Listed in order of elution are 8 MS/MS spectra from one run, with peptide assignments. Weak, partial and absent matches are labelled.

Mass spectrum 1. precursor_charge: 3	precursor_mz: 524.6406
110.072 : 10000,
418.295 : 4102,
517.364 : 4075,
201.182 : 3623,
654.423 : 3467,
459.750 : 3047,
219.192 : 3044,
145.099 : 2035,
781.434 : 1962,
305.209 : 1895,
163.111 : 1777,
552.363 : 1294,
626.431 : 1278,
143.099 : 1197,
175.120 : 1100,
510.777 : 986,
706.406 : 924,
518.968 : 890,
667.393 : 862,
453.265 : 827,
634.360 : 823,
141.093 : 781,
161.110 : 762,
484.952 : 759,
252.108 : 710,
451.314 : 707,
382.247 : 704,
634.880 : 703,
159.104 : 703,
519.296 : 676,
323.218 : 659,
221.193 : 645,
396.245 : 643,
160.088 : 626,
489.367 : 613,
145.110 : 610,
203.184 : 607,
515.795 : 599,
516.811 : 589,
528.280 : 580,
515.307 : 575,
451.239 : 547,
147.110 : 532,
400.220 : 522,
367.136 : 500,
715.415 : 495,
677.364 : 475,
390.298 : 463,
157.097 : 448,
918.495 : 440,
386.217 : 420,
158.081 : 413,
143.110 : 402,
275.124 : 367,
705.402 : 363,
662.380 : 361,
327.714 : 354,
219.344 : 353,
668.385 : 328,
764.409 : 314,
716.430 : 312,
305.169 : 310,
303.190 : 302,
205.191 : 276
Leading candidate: [iTRAQ8plex]-LVHHNDK[iTRAQ8plex]T
Confidence in the match: high, 99%
Molecular formula: C55[13C]14H114N20[15N]2O19
Theoretical neutral mass: 1570.9041 Da
Observed mass: 1570.900 Da
Peaks accounted for:
immonium H 110.07
internal HN 252.11
internal HH 275.12
cleaved tag 305.21
b3²⁺ 327.71
internal HND 367.14
a1 390.30
b4²⁺ 396.25
b1 418.30
y5-NH3²⁺ 451.24
b5²⁺ 453.27
y5²⁺ 459.75
a2 489.37
b6²⁺ 510.78
b2 517.36
prec-NH3³⁺ 518.97
y6²⁺ 528.28
y2 552.36
a3 626.43
b3 654.42
internal NDK[iTRAQ8plex] 662.38
y3 667.39
y4-NH3 764.41
y4 781.43
y5 918.50

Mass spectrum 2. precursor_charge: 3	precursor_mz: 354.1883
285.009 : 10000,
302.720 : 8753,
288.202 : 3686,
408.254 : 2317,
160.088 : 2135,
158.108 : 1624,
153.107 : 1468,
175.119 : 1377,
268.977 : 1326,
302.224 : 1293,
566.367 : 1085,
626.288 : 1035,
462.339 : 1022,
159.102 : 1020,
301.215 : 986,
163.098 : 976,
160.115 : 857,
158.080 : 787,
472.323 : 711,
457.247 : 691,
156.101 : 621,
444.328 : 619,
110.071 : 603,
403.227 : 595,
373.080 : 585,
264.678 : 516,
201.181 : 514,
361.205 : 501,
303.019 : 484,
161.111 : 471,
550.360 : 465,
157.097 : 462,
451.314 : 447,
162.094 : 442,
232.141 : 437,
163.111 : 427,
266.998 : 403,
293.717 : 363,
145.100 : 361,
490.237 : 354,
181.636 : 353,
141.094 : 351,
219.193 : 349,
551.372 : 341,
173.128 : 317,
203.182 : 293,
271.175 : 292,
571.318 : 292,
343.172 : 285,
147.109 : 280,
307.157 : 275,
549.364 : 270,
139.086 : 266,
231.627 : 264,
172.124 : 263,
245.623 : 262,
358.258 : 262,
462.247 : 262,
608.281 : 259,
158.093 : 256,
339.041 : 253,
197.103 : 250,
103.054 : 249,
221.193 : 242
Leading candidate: FGREPADLR
Confidence in the match: fairly high, 90%
Molecular formula: C46H73N15O14
Theoretical neutral mass: 1059.5461 Da
Observed mass: 1059.543 Da
Peaks accounted for:
y1-NH3 158.09
y1 175.12
b4²⁺ 245.62
y2-NH3 271.18
y2 288.20
y3 403.23
y8²⁺ 457.25
a4 462.25
b4 490.24
y5 571.32

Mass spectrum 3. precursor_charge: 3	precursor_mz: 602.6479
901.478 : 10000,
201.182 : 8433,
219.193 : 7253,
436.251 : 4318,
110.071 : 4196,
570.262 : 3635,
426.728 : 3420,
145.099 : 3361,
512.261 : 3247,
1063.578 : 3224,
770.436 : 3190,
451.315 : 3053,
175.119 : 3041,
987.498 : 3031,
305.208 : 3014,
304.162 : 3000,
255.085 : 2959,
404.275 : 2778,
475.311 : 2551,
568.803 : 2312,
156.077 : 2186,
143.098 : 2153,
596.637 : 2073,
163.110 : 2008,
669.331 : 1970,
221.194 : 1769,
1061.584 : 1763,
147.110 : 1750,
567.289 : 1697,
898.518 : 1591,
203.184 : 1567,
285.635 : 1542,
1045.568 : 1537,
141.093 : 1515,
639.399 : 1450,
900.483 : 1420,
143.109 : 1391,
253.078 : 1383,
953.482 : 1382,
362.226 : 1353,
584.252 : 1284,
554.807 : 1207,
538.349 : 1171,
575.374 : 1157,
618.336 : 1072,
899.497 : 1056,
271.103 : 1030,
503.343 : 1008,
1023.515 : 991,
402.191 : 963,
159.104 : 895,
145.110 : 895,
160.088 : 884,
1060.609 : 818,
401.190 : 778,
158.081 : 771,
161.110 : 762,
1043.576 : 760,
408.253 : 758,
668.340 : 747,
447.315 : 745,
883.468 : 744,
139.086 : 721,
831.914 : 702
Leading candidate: [iTRAQ8plex]-RFEDGNLVHEER via the M+1 peak
Confidence in the match: high, 99%
Molecular formula: C70[13C]7H121N24[15N]O25
Theoretical neutral mass: 1803.9171 Da
Observed mass: 1804.922 Da (M+1 peak)
Peaks accounted for:
immonium H 110.07
y1 175.12
y4²⁺ 285.64
y2 304.16
b4²⁺ 426.73
b6²⁺ 512.26
b7²⁺ 568.80
y4 570.26
prec-NH3³⁺ 596.64
b8²⁺ 618.34
y5 669.33
y8 953.48
b6 1023.52

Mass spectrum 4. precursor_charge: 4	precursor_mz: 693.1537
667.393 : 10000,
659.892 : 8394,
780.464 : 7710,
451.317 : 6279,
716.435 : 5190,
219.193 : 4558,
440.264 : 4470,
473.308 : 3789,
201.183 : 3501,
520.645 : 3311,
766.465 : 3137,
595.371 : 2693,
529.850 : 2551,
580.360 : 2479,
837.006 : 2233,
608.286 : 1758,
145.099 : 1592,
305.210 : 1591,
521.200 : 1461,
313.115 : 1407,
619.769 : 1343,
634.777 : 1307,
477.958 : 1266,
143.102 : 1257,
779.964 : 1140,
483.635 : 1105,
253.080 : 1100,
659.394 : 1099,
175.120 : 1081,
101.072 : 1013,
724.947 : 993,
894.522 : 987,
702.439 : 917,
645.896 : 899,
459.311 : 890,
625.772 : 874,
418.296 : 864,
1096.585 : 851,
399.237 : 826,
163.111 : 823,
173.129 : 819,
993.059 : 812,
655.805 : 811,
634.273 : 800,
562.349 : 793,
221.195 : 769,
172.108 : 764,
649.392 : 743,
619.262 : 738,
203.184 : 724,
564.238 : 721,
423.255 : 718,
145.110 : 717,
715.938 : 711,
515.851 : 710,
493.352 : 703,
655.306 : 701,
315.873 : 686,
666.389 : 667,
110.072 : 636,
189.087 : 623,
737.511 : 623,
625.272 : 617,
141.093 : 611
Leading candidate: [iTRAQ8plex]-K[iTRAQ8plex]AHIMEIQLN[Deamidated]GGTVSEK[iTRAQ8plex] via the M+1 peak
Confidence in the match: medium, 80%
Close rivals: [iTRAQ8plex]-K[iTRAQ8plex]AHIMEIQLNGGTVSEK[iTRAQ8plex] via the M+2 peak [very low, 5%]
Observed mass: 2768.586 Da (M+1 peak)
Peaks accounted for for the first candidate:
immonium Q 101.07
immonium H 110.07
b3³⁺ 315.87
b6³⁺ 440.26
y1 451.32
b3²⁺ 473.31
b7³⁺ 477.96
b8³⁺ 520.65
b4²⁺ 529.85
y2-H2O 562.35
y2 580.36
b5²⁺ 595.37
b6²⁺ 659.89
y3 667.39
b7²⁺ 716.44
b1 737.51
y4 766.47
b8²⁺ 780.46
b9²⁺ 837.01
b10²⁺ 894.52
b13-H2O²⁺ 993.06
y8 1096.59

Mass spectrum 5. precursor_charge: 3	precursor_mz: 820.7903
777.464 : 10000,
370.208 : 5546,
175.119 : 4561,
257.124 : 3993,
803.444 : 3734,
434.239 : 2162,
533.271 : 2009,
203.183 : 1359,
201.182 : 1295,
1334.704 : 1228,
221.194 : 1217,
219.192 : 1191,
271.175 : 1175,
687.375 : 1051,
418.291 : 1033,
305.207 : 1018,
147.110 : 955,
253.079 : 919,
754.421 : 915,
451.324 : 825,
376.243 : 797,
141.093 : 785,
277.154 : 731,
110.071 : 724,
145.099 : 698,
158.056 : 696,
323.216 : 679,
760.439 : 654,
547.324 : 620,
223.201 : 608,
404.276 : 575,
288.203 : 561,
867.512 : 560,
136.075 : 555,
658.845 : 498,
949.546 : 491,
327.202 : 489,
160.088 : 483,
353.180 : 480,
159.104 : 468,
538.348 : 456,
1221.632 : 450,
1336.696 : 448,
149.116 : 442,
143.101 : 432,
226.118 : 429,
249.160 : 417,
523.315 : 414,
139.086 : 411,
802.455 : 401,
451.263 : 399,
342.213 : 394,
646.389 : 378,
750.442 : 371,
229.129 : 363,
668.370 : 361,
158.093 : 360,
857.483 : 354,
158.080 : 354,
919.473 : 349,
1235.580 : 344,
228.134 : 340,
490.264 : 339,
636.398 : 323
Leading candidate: [iTRAQ8plex]-AFLNAQSGGTTLQLSESK[iTRAQ8plex]
Confidence in the match: fairly high, 85%
Molecular formula: C93[13C]14H178N28[15N]2O35
Theoretical neutral mass: 2459.3481 Da
Observed mass: 2459.349 Da
Peaks accounted for:
b1 376.24
b2 523.32
y2 538.35
b3 636.40
b4 750.44
y4 754.42
y5 867.51
b6 949.55
b11-H2O 1334.70

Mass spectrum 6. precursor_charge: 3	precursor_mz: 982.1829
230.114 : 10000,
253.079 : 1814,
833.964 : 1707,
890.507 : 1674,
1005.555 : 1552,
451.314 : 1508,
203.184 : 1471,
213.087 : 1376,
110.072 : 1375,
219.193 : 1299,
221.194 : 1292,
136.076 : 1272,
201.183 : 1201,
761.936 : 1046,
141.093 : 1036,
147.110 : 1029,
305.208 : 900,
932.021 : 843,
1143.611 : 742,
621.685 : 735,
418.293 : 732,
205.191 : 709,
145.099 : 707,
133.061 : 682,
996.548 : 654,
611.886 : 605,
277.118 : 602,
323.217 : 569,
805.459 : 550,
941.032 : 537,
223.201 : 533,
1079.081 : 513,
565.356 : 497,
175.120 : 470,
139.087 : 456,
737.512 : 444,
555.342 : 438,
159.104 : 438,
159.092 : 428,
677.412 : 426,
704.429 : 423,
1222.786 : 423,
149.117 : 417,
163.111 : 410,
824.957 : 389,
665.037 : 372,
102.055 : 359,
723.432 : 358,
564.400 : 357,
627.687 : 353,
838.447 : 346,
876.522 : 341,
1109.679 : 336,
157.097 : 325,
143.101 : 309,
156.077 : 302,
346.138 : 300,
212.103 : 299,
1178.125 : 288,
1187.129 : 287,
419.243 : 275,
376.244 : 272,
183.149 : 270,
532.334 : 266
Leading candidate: [iTRAQ8plex]-K[iTRAQ8plex]TEAALGGADSGLTEFESATGIPN
Confidence in the match: high, 99%
Molecular formula: C113[13C]14H206N32[15N]2O45
Theoretical neutral mass: 2943.5287 Da
Observed mass: 2943.527 Da
Peaks accounted for:
immonium E 102.06
y1 133.06
y2-H2O 212.10
y2-NH3 213.09
y2 230.11
internal EF 277.12
b5²⁺ 555.34
b6²⁺ 611.89
b9²⁺ 704.43
b1 737.51
b10²⁺ 761.94
b11²⁺ 805.46
b12-H2O²⁺ 824.96
b12²⁺ 833.96
b13²⁺ 890.51
b14-H2O²⁺ 932.02
b14²⁺ 941.03
b15-H2O²⁺ 996.55
b15²⁺ 1005.56
b16²⁺ 1079.08
b5 1109.68
b17²⁺ 1143.61
b18-H2O²⁺ 1178.13
b18²⁺ 1187.13

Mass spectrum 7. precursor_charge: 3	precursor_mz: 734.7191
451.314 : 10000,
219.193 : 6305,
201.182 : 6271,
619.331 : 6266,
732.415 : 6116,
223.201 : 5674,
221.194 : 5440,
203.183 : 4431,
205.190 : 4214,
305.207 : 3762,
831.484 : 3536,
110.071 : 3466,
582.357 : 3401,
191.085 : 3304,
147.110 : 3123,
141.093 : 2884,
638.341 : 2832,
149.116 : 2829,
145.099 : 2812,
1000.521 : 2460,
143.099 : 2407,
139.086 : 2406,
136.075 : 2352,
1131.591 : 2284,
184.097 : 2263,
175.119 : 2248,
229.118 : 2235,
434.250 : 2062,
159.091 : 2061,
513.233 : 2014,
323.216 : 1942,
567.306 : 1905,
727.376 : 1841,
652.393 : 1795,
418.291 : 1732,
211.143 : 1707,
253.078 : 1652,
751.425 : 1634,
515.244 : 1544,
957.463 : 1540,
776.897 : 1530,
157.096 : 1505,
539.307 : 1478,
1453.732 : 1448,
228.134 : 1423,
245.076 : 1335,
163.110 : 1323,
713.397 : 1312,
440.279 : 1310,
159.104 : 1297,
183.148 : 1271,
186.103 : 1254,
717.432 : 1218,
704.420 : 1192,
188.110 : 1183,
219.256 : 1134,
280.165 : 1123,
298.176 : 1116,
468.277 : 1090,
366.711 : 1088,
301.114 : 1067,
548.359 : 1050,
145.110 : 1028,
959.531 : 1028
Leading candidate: [iTRAQ8plex]-EANIVQGDIDEMMK[iTRAQ8plex] via the M+1 peak
Confidence in the match: high, 99%
Molecular formula: C79[13C]14H157N23[15N]2O31S2
Theoretical neutral mass: 2200.1329 Da
Observed mass: 2201.135 Da (M+1 peak)
Peaks accounted for:
internal QGD 301.11
b1 434.25
y1 451.31
y2 582.36
b3 619.33
a4 704.42
y3 713.40
b4 732.42
b5 831.48
y5 957.46
b6 959.53
b8 1131.59

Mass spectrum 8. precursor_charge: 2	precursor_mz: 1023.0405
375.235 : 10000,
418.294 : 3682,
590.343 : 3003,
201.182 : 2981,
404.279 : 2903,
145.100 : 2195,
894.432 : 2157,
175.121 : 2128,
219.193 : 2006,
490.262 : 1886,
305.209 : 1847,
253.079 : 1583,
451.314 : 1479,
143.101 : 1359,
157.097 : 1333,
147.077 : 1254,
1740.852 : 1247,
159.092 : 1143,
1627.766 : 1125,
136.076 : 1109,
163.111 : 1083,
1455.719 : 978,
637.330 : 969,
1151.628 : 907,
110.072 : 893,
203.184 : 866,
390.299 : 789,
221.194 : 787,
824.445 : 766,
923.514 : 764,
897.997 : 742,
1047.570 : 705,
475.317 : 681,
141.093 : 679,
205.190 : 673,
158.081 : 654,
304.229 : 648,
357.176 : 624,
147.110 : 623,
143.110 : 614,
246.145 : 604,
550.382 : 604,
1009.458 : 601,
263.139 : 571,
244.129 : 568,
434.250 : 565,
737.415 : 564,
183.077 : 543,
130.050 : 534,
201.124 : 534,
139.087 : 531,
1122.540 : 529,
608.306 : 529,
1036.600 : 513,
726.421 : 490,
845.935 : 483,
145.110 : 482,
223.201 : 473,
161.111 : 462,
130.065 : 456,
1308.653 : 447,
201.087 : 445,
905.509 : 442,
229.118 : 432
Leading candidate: [iTRAQ8plex]-LGDFSVIDQEFN[Deamidated]SIR
Confidence in the match: fairly high, 90%
Molecular formula: C84[13C]7H141N22[15N]O30
Theoretical neutral mass: 2044.0420 Da
Observed mass: 2044.066 Da
Peaks accounted for:
y1 175.12
internal SI 201.12
internal ID 229.12
internal IDQ 357.18
y3 375.24
a1 390.30
b1 418.29
b2 475.32
y4 490.26
b3 590.34
y5 637.33
b4 737.42
b5 824.45
y7 894.43
b6-H2O 905.51
b6 923.51
y8 1009.46
b7 1036.60
y9 1122.54
b8 1151.63
y11 1308.65
y12 1455.72
y14 1627.77

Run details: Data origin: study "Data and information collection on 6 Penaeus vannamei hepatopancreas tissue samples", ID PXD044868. Sample origin: Penaeus vannamei. Conditions of this sample: material: hepatopancreas; treatment: white spot syndrome virus infection; time: 12 h post infection. Cleaved with trypsin. The peptides were measured on Q Exactive HF.